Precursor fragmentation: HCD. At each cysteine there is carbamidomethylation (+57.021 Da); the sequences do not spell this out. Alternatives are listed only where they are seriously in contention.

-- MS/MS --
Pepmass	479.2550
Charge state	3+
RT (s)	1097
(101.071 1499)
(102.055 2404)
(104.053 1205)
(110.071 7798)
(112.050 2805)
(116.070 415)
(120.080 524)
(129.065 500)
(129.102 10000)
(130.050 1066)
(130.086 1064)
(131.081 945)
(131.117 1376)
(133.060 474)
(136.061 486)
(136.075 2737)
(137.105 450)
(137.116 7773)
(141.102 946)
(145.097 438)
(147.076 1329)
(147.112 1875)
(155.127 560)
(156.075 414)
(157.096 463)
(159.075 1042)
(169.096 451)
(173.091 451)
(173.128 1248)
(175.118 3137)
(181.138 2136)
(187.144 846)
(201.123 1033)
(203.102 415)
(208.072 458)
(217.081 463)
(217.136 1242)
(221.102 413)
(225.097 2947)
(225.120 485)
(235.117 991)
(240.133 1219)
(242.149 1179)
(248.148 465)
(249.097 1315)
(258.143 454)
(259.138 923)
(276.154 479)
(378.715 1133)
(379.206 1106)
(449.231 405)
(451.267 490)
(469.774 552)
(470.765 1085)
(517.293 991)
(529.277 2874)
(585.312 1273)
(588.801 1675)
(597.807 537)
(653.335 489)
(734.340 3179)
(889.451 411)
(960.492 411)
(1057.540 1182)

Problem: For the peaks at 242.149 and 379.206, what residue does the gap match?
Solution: Measured gap 137.057 versus residue mass 137.059: a match to histidine (H).

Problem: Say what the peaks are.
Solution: imm Q at 101.071; imm E at 102.055; imm H at 110.071; y1-H2O at 129.102; y1-NH3 at 130.086; y1 at 147.112; b2-NH3 at 225.120; b2 at 242.149; y2-H2O at 258.143; y2 at 276.154; y6-H2O++ at 378.715; b3 at 379.206; y4 at 517.293; y9++ at 529.277; y10-H2O++ at 588.801; y10++ at 597.807; y7 at 889.451; y8 at 960.492; y9 at 1057.540

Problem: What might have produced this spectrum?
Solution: IQHPADEKLQEK (firm, 99%)

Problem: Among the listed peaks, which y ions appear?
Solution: y1, y2, y4, y7, y8, y9 and y10.

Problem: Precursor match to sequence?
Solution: -2.4 ppm, based on a calculated m/z of 479.2562.